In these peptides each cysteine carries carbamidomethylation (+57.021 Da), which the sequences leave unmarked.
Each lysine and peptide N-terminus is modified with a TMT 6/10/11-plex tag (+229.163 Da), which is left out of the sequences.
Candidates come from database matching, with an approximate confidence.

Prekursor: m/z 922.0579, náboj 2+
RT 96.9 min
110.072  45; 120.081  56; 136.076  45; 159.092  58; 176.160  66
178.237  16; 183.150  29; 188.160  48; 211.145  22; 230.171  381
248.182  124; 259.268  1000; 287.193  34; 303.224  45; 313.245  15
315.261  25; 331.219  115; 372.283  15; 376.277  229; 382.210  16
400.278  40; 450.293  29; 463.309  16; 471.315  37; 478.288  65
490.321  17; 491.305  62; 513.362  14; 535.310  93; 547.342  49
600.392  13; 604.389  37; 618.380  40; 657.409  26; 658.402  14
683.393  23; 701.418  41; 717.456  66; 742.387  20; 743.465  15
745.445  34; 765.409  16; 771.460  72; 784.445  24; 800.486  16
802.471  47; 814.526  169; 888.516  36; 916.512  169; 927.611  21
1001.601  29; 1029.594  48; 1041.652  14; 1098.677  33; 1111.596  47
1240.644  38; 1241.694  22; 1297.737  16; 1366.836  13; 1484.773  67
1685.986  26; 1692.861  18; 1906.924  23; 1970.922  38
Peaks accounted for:
- 376.277: y1 +K
- 491.305: y2 +D
- 604.389: y3 +I
- 814.526: y5 +PL
- 927.611: y6 +L
- 1041.652: y7 +N
- 1098.677: y8 +G
- 331.219: b1 +T
- 478.288: b2 +F
- 535.310: b3 +G
- 745.445: b5 +PL
- 802.471: b6 +G
- 916.512: b7 +N
- 1029.594: b8 +L
- 303.224: a1
- 450.293: a2
- 717.456: a5
- 888.516: a7
- 1001.601: a8
- 382.210: internal PLGN
- 120.081: imm F
- 230.171: tag ion
Rank 1: TFGPLGNLPLIDK
Reliability: 99%
PTMs: only the fixed ones; Formula: C81[13C]8H145N17[15N]2O22; Calculated monoisotopic mass: 1842.1021 Da; Precursor mass error: -0.4 ppm; Explained intensity: 43%; Bonds covered: 10 of 12; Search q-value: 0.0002; Source protein: Bifunctional cytochrome P450/NADPH--P450 reductase 1 (cypD, O08394); Observed mass: 1842.101 Da

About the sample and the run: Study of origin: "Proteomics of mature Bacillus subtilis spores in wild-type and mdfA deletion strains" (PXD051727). Origin (species): Bacillus subtilis PY79. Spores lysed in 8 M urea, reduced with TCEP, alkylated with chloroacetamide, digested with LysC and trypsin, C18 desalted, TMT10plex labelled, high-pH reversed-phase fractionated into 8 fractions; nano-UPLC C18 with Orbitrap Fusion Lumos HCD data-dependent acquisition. Recorded for this sample: strain: PY79; material: mature spores; extract: high pH reversed-phase peptide fraction; fraction: 7. The enzyme used for digestion was trypsin.